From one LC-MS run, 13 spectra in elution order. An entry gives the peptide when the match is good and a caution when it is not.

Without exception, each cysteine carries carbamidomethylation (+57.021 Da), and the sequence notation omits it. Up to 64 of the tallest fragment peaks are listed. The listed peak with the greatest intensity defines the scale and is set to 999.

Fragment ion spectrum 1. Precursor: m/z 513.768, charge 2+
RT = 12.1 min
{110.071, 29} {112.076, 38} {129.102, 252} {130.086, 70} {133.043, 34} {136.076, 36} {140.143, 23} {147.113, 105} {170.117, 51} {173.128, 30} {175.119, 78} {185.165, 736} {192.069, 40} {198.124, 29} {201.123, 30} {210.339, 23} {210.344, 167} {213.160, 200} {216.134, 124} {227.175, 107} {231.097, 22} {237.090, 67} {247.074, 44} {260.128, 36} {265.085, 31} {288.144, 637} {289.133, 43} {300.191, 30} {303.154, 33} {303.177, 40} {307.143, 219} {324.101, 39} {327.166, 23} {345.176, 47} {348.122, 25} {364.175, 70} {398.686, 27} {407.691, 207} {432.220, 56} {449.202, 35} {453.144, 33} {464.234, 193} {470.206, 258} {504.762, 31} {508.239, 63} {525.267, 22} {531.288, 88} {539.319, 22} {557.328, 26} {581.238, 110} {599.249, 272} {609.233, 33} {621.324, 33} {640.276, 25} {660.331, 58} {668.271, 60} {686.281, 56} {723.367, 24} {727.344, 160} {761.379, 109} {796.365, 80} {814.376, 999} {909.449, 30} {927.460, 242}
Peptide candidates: {"VLSKEYCK": 0.99}
Modifications: only the fixed ones
Interpreted peaks: {"147.113": "y1 +K", "307.143": "y2 +C", "470.206": "y3 +Y", "599.249": "y4 +E", "727.344": "y5 +K", "364.175": "y5++", "814.376": "y6 +S", "407.691": "y6++", "927.460": "y7 +L", "464.234": "y7++", "213.160": "b2 +VL", "300.191": "b3 +S", "557.328": "b5 +KE", "129.102": "y1-H2O", "130.086": "y1-NH3", "289.133": "y2-H2O", "581.238": "y4-H2O", "796.365": "y6-H2O", "398.686": "y6-H2O++", "909.449": "y7-H2O", "539.319": "b5-H2O", "185.165": "a2", "504.762": "prec-H2O++", "173.128": "int. LS-CO", "198.124": "int. SK-H2O", "201.123": "int. LS", "216.134": "int. SK", "324.101": "int. YC", "327.166": "int. SKE-H2O", "345.176": "int. SKE", "453.144": "int. EYC", "508.239": "int. SKEY", "133.043": "imm(C(cam))", "136.076": "imm(Y)"}

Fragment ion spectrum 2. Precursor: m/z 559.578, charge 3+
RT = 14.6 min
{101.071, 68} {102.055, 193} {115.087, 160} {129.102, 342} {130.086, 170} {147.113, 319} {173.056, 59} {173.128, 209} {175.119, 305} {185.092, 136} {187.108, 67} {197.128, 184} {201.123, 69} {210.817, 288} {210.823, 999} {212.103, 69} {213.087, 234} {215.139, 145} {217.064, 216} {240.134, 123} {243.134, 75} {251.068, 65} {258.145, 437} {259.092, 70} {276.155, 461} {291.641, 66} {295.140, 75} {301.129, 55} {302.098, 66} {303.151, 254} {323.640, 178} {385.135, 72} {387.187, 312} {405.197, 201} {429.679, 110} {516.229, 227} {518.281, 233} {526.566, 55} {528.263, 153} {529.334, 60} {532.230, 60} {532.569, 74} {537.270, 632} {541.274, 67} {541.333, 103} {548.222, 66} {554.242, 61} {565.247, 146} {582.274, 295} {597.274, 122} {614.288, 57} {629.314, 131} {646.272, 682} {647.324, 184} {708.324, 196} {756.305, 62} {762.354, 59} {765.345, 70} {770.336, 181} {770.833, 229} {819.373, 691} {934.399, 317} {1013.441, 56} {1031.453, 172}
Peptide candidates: {"M(+15.99)NNRNPDGDELEEK": 0.99}
Modifications: oxidation on M1
Interpreted peaks: {"147.113": "y1 +K", "276.155": "y2 +E", "405.197": "y3 +E", "518.281": "y4 +L", "647.324": "y5 +E", "762.354": "y6 +D", "819.373": "y7 +G", "934.399": "y8 +D", "1031.453": "y9 +P", "516.229": "y9++", "708.324": "y12++ +NRN", "765.345": "y13++ +N", "532.230": "b4", "646.272": "b5 +N", "323.640": "b5++", "429.679": "b7++ +PD", "129.102": "y1-H2O", "130.086": "y1-NH3", "258.145": "y2-H2O", "387.187": "y3-H2O", "629.314": "y5-H2O", "1013.441": "y9-H2O", "582.274": "b5-CH4SO", "173.056": "int. DG", "185.092": "int. PD-CO", "212.103": "int. NP", "213.087": "int. PD", "215.139": "int. EL-CO", "243.134": "int. EL", "259.092": "int. EE", "302.098": "int. GDE", "385.135": "int. PDGD", "102.055": "imm(E)"}

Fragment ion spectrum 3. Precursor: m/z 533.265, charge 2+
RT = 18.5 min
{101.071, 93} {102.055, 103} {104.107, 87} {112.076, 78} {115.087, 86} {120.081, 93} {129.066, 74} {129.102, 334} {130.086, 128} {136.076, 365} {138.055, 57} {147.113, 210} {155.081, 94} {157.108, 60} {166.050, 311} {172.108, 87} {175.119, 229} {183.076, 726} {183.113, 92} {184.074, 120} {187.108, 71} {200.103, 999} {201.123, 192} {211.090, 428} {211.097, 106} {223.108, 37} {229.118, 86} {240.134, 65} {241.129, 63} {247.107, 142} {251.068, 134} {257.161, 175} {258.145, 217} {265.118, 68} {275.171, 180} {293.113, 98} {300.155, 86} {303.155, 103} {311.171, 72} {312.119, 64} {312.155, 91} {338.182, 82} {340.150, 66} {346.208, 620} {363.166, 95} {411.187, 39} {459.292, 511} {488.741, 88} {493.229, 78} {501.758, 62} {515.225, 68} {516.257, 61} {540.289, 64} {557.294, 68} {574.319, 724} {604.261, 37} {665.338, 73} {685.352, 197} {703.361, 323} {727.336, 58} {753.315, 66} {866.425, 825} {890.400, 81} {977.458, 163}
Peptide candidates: {"AQYEDIAQK": 0.99}
Modifications: none
Interpreted peaks: {"147.113": "y1 +K", "275.171": "y2 +Q", "346.208": "y3 +A", "459.292": "y4 +I", "574.319": "y5 +D", "703.361": "y6 +E", "866.425": "y7 +Y", "200.103": "b2 +AQ", "363.166": "b3 +Y", "129.102": "y1-H2O", "130.086": "y1-NH3", "257.161": "y2-H2O", "258.145": "y2-NH3", "557.294": "y5-NH3", "685.352": "y6-H2O", "977.458": "y8-NH3", "488.741": "y8-H2O++", "183.076": "b2-NH3", "172.108": "a2", "201.123": "int. DI-CO", "229.118": "int. DI", "265.118": "int. YE-CO", "293.113": "int. YE", "300.155": "int. DIA", "101.071": "imm(Q)", "102.055": "imm(E)", "136.076": "imm(Y)"}

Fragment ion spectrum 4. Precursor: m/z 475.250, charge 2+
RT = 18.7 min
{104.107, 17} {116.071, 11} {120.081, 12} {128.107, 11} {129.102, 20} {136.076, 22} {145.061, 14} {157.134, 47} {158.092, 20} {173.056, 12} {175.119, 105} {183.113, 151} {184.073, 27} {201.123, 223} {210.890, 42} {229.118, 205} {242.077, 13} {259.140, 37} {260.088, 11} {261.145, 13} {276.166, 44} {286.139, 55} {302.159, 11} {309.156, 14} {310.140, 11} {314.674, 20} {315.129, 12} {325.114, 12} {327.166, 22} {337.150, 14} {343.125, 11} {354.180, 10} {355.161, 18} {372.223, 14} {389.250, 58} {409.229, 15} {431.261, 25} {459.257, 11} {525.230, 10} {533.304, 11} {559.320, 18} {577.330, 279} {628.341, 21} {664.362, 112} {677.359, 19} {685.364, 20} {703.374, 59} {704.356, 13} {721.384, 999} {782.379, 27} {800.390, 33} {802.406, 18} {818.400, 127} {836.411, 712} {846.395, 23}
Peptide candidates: {"LDGSTSLTR": 0.99}
Modifications: none
Interpreted peaks: {"175.119": "y1 +R", "276.166": "y2 +T", "389.250": "y3 +L", "577.330": "y5 +TS", "664.362": "y6 +S", "721.384": "y7 +G", "836.411": "y8 +D", "229.118": "b2 +LD", "286.139": "b3 +G", "158.092": "y1-NH3", "259.140": "y2-NH3", "372.223": "y3-NH3", "459.257": "y4-NH3", "559.320": "y5-H2O", "703.374": "y7-H2O", "704.356": "y7-NH3", "818.400": "y8-H2O", "355.161": "b4-H2O", "201.123": "a2", "145.061": "int. GS", "173.056": "int. DG", "242.077": "int. DGS-H2O", "260.088": "int. DGS"}

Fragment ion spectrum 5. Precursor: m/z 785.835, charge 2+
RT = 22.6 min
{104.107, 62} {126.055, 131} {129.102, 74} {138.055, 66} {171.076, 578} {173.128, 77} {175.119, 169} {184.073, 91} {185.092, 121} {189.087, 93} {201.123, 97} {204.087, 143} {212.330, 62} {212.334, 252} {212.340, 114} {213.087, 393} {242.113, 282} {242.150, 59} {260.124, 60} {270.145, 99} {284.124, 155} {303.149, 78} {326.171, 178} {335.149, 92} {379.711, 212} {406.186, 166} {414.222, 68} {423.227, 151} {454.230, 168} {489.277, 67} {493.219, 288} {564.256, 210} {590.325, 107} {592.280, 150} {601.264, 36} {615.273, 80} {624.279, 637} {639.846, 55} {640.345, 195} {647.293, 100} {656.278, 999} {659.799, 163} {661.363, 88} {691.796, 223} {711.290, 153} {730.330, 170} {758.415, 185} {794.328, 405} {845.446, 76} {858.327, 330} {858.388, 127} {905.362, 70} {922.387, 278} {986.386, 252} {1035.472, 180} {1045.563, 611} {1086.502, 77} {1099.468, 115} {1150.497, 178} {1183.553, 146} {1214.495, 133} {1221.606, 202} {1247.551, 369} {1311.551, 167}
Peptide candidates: {"STAPDLQM(+15.99)M(+15.99)ASACR": 0.99}
Modifications: oxidation on M8 and oxidation on M9
Interpreted peaks: {"175.119": "y1 +R", "335.149": "y2 +C", "406.186": "y3 +A", "493.219": "y4 +S", "564.256": "y5 +A", "711.290": "y6 +M(+15.99)", "858.327": "y7 +M(+15.99)", "986.386": "y8 +Q", "1099.468": "y9 +L", "1214.495": "y10 +D", "1311.551": "y11 +P", "656.278": "y11++", "691.796": "y12++ +A", "189.087": "b2 +ST", "260.124": "b3 +A", "647.293": "y6-CH4SO", "794.328": "y7-CH4SO", "922.387": "y8-CH4SO", "1035.472": "y9-CH4SO", "1150.497": "y10-CH4SO", "1247.551": "y11-CH4SO", "624.279": "y11-CH4SO++", "659.799": "y12-CH4SO++", "171.076": "b2-H2O", "242.113": "b3-H2O", "270.145": "int. TAP", "284.124": "int. APD", "326.171": "int. PDL", "454.230": "int. PDLQ", "601.264": "int. PDLQM(+15.99)"}

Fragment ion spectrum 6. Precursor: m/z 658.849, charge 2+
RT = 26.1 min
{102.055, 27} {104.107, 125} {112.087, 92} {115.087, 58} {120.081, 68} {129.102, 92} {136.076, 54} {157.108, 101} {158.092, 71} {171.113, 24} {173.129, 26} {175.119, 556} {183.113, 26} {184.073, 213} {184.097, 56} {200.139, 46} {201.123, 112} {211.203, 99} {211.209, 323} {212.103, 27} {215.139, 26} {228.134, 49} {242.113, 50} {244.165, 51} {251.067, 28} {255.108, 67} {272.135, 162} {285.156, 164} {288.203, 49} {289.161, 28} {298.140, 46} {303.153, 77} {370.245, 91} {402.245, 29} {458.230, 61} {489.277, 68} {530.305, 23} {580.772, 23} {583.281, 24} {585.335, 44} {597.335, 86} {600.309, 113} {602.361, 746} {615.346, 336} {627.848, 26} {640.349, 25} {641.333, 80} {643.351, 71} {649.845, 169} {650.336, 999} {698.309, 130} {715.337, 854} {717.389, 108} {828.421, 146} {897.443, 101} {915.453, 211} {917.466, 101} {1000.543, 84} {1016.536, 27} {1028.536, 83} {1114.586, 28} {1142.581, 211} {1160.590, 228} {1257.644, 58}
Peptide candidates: {"RGSVAEDISINR": 0.99}
Modifications: none
Interpreted peaks: {"175.119": "y1 +R", "289.161": "y2 +N", "402.245": "y3 +I", "489.277": "y4 +S", "602.361": "y5 +I", "717.389": "y6 +D", "917.466": "y8 +AE", "1016.536": "y9 +V", "1160.590": "y11 +GS", "600.309": "b6", "715.337": "b7 +D", "828.421": "b8 +I", "915.453": "b9 +S", "458.230": "b9++", "1028.536": "b10 +I", "1142.581": "b11 +N", "157.108": "y1-H2O", "158.092": "y1-NH3", "272.135": "y2-NH3", "585.335": "y5-NH3", "583.281": "b6-NH3", "698.309": "b7-NH3", "897.443": "b9-H2O", "1000.543": "a10", "1114.586": "a11", "649.845": "prec-H2O++", "650.336": "prec-NH3++", "171.113": "int. VA", "173.129": "int. IS-CO", "183.113": "int. IS-H2O", "200.139": "int. IN-CO", "201.123": "int. IS", "228.134": "int. IN", "102.055": "imm(E)", "112.087": "imm(R-NH3)"}

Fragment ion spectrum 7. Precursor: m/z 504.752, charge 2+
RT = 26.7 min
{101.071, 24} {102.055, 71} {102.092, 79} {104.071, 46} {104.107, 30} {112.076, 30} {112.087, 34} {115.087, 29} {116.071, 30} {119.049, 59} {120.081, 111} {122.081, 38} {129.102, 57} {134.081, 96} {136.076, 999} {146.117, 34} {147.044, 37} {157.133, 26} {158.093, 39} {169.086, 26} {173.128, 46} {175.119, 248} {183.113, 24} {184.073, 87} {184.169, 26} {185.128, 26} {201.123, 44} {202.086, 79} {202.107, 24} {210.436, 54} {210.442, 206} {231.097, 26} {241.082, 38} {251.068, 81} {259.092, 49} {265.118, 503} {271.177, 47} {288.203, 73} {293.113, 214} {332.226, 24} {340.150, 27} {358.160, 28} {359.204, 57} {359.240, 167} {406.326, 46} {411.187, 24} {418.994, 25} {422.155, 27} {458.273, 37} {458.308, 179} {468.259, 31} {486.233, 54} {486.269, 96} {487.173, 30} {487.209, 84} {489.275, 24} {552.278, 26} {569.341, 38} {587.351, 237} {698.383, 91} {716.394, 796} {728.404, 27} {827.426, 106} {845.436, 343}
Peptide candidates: {"YEEEVALR": 0.99}
Modifications: none
Interpreted peaks: {"175.119": "y1 +R", "288.203": "y2 +L", "359.240": "y3 +A", "458.308": "y4 +V", "587.351": "y5 +E", "716.394": "y6 +E", "845.436": "y7 +E", "293.113": "b2 +YE", "422.155": "b3 +E", "158.093": "y1-NH3", "271.177": "y2-NH3", "569.341": "y5-H2O", "698.383": "y6-H2O", "827.426": "y7-H2O", "265.118": "a2", "157.133": "int. AL-CO", "185.128": "int. AL", "231.097": "int. EE-CO", "241.082": "int. EE-H2O", "259.092": "int. EE", "340.150": "int. EEV-H2O", "358.160": "int. EEV", "102.055": "imm(E)", "112.087": "imm(R-NH3)", "136.076": "imm(Y)"}

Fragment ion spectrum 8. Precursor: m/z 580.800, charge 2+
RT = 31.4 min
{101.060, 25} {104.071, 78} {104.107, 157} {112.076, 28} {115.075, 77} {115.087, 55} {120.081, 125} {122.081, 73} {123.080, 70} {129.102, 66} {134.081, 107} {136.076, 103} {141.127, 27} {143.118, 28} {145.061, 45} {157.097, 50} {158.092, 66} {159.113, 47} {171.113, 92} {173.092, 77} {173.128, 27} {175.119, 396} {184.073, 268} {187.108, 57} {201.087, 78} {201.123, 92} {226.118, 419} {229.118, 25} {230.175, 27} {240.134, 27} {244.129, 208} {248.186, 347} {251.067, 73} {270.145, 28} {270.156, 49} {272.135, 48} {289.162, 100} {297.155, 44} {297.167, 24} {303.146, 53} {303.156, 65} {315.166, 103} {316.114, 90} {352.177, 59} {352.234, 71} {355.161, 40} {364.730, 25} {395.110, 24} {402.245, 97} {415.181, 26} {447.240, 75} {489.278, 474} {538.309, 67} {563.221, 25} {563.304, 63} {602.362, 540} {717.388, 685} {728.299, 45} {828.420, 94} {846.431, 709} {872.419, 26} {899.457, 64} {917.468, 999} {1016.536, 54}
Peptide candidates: {"GSVAEDISINR": 0.99}
Modifications: none
Interpreted peaks: {"175.119": "y1 +R", "289.162": "y2 +N", "402.245": "y3 +I", "489.278": "y4 +S", "602.362": "y5 +I", "717.388": "y6 +D", "846.431": "y7 +E", "917.468": "y8 +A", "1016.536": "y9 +V", "145.061": "b2 +GS", "244.129": "b3 +V", "315.166": "b4 +A", "158.092": "y1-NH3", "272.135": "y2-NH3", "828.420": "y7-H2O", "899.457": "y8-H2O", "226.118": "b3-H2O", "297.155": "b4-H2O", "143.118": "int. VA-CO", "159.113": "int. SV-CO", "171.113": "int. VA", "173.092": "int. AE-CO", "173.128": "int. IS-CO", "187.108": "int. SV", "201.087": "int. AE", "201.123": "int. IS", "229.118": "int. DI", "316.114": "int. AED", "415.181": "int. VAED"}

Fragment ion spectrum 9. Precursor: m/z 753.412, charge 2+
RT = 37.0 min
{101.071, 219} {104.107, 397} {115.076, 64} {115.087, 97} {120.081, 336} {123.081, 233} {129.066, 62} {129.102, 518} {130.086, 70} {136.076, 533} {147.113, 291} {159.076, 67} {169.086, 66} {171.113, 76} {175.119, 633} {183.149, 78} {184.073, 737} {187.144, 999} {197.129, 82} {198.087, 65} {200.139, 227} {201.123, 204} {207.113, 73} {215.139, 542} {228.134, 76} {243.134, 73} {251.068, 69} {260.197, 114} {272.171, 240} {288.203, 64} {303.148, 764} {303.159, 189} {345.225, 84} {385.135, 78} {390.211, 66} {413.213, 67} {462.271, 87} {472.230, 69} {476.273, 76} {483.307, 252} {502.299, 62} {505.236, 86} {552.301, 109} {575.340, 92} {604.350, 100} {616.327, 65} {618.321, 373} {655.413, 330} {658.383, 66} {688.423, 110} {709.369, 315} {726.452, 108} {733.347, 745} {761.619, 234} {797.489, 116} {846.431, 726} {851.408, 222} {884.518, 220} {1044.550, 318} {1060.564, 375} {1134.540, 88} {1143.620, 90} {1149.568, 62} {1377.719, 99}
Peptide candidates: {"KSFVCSAAPGGALLK": 0.99}
Modifications: only the fixed ones
Interpreted peaks: {"147.113": "y1 +K", "260.197": "y2 +L", "655.413": "y7", "726.452": "y8 +A", "797.489": "y9 +A", "884.518": "y10 +S", "1044.550": "y11 +C", "1143.620": "y12 +V", "1377.719": "y14 +SF", "462.271": "b4", "851.408": "b8", "129.102": "y1-H2O", "130.086": "y1-NH3", "120.081": "imm(F)"}

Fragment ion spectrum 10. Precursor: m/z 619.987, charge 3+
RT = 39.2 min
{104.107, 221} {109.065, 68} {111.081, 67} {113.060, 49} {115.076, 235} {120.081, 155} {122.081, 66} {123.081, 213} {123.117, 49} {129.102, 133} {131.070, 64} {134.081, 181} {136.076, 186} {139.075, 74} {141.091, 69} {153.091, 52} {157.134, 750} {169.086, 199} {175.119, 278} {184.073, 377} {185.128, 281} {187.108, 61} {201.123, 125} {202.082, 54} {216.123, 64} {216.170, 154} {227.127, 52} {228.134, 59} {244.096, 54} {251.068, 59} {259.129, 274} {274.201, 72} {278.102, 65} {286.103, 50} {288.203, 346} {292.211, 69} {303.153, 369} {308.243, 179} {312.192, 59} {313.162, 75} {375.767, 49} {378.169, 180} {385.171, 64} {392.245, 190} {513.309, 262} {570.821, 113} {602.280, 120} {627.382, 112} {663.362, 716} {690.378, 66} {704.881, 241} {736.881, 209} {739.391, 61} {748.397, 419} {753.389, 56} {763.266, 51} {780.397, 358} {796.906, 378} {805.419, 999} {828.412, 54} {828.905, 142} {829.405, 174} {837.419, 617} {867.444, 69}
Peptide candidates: {"ALNSM(+15.99)GQDLERPLELR": 0.99}
Modifications: oxidation on M5
Interpreted peaks: {"175.119": "y1 +R", "288.203": "y2 +L", "627.382": "y5 +PLE", "392.245": "y6++ +R", "513.309": "y8++ +LE", "570.821": "y9++ +D", "663.362": "y11++ +GQ", "736.881": "y12++ +M(+15.99)", "780.397": "y13++ +S", "837.419": "y14++ +N", "185.128": "b2 +AL", "704.881": "y12-CH4SO++", "748.397": "y13-CH4SO++", "805.419": "y14-CH4SO++", "828.412": "y14-H2O++", "828.905": "y14-NH3++", "157.134": "a2", "829.405": "y14-NH3++ 13C"}

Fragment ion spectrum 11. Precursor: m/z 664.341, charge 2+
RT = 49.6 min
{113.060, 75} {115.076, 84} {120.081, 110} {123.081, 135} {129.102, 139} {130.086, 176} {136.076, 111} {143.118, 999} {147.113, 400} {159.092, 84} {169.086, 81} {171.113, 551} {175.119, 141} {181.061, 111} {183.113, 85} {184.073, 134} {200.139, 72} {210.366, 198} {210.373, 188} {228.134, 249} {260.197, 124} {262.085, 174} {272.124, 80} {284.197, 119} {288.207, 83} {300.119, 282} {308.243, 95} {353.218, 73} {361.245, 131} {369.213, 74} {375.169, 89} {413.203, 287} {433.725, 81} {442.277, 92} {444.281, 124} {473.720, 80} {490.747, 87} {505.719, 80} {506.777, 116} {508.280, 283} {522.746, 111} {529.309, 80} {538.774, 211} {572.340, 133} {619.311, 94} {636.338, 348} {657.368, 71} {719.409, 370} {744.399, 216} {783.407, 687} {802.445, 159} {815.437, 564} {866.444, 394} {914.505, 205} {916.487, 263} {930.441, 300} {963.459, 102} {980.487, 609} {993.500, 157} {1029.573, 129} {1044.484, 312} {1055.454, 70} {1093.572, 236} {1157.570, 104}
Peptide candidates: {"GILNM(+15.99)FQM(+15.99)TIK": 0.99}
Modifications: oxidation on M5 and oxidation on M8
Interpreted peaks: {"147.113": "y1 +K", "260.197": "y2 +I", "361.245": "y3 +T", "508.280": "y4 +M(+15.99)", "636.338": "y5 +Q", "783.407": "y6 +F", "930.441": "y7 +M(+15.99)", "1044.484": "y8 +N", "522.746": "y8++", "1157.570": "y9 +L", "171.113": "b2 +GI", "284.197": "b3 +L", "129.102": "y1-H2O", "130.086": "y1-NH3", "444.281": "y4-CH4SO", "572.340": "y5-CH4SO", "619.311": "y5-NH3", "719.409": "y6-CH4SO", "866.444": "y7-CH4SO", "980.487": "y8-CH4SO", "490.747": "y8-CH4SO++", "1093.572": "y9-CH4SO", "143.118": "a2", "375.169": "int. LNM(+15.99)", "120.081": "imm(F)"}

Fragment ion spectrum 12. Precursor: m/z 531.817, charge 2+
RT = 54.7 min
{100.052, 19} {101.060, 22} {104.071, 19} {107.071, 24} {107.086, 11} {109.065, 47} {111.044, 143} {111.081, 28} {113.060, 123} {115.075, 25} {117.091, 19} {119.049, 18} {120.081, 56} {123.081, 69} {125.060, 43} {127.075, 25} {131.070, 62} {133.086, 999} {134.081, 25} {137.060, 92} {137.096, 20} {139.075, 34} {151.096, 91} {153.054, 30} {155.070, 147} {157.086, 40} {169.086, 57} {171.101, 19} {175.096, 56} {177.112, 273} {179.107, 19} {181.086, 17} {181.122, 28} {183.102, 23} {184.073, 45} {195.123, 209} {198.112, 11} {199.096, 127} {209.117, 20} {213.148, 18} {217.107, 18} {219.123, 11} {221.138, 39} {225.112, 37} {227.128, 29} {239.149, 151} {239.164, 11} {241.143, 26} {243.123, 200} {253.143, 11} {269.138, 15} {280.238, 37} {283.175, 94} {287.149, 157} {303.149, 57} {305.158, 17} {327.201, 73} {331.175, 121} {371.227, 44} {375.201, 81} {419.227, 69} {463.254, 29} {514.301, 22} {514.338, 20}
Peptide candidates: none found

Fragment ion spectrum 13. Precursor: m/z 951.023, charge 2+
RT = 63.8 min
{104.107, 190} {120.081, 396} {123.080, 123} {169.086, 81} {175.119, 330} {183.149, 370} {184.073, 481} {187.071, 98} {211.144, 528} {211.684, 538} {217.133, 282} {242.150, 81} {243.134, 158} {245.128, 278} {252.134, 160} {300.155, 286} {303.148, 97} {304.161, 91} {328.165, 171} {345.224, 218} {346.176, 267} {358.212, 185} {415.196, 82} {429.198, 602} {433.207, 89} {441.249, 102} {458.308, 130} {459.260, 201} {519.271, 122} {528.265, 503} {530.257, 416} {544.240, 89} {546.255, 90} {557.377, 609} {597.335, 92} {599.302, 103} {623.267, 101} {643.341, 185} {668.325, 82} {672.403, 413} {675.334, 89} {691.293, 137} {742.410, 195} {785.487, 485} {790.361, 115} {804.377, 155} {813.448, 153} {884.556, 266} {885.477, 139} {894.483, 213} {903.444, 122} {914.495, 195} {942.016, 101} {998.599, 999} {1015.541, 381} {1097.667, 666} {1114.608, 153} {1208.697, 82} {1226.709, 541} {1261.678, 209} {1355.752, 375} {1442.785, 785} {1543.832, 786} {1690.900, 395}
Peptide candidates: {"LPFTSEEVNVIDVLGLR": 0.99}
Modifications: none
Interpreted peaks: {"175.119": "y1 +R", "345.224": "y3 +GL", "458.308": "y4 +L", "557.377": "y5 +V", "672.403": "y6 +D", "785.487": "y7 +I", "884.556": "y8 +V", "998.599": "y9 +N", "1097.667": "y10 +V", "1226.709": "y11 +E", "1355.752": "y12 +E", "1442.785": "y13 +S", "1543.832": "y14 +T", "1690.900": "y15 +F", "894.483": "y16++ +P", "211.144": "b2 +LP", "358.212": "b3 +F", "459.260": "b4 +T", "675.334": "b6 +SE", "804.377": "b7 +E", "903.444": "b8 +V", "1208.697": "y11-H2O", "885.477": "y16-H2O++", "441.249": "b4-H2O", "183.149": "a2", "942.016": "prec-H2O++", "217.133": "int. PF-CO", "245.128": "int. PF", "328.165": "int. PFT-H2O", "346.176": "int. PFT", "433.207": "int. PFTS", "691.293": "int. PFTSEE", "120.081": "imm(F)"}

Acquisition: Sample details: material: paint reconstruction (mock-up). The enzyme used for digestion was trypsin. Fragmentation method: HCD.